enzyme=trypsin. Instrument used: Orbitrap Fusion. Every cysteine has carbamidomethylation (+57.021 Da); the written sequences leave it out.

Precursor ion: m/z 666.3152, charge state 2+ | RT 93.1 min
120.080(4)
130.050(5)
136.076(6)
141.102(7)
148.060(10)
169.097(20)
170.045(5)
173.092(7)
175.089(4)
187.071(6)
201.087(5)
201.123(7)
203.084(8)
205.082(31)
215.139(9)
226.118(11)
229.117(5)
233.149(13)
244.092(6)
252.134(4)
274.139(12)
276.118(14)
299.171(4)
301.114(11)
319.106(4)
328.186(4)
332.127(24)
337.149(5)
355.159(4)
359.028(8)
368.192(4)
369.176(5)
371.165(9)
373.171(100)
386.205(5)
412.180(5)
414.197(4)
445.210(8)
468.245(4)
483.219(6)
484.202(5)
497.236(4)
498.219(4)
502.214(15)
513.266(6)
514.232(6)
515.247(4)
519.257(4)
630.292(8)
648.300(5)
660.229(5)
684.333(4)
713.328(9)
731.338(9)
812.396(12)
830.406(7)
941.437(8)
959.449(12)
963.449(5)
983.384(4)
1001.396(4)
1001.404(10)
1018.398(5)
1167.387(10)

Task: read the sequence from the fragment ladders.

The precursor ion at m/z 666.3152 carries charge 2+, so its neutral mass is 1330.616 Da.

y ladder as read from the C-terminus, with water plus a proton (19.018) as the base:
y1 148.060: +129.042 = E
y2 205.082: +57.022 = G
y3 276.118: +71.036 = A
y4 373.171: +97.053 = P
y5 502.214: +129.043 = E
Last y -> MH+ (whole peptide): 829.41 = an unread stretch

Reading the b ions from the N-terminus, with a proton (1.007) as the start:
b2 203.084: +202.077 = perhaps A + M, or D + S, or T + T (order unknown)
b3 332.127: +129.043 = E
b4 445.210: +113.083 = L/I
b6 630.292: +185.082 = perhaps A + N, or G + Q (order unknown)
b7 731.338: +101.046 = T
b8 830.406: +99.068 = V
b9 959.449: +129.043 = E

Together the steps give (202.077 Da)EL(185.082 Da)TVEPAGE, with each open stretch written as its mass. Each L may be isoleucine.

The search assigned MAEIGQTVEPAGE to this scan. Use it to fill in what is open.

MA weighs 202.078, for the gap of 202.077.
GQ weighs 185.080, for the gap of 185.082.
The whole peptide comes to 1330.607 Da, against 1330.616 measured.

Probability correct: 0.90
Peaks accounted for:
y1-H2O: 130.050
int(PA-CO): 141.102
y1: 148.060
int(PA): 169.097
int(AE-CO): 173.092
a2: 175.089
y2-H2O: 187.071
int(AE): 201.087
int(TV): 201.123
b2: 203.084
y2: 205.082
int(PAG): 226.118
int(VE): 229.117
y3: 276.118
int(IGQ): 299.171
b3: 332.127
y4-H2O: 355.159
y4: 373.171
int(GQTV): 386.205
b4: 445.210
y5-H2O: 484.202
y5: 502.214
b6: 630.292
b7-H2O: 713.328
b7: 731.338
b8-H2O: 812.396
b8: 830.406
b9-H2O: 941.437
b9: 959.449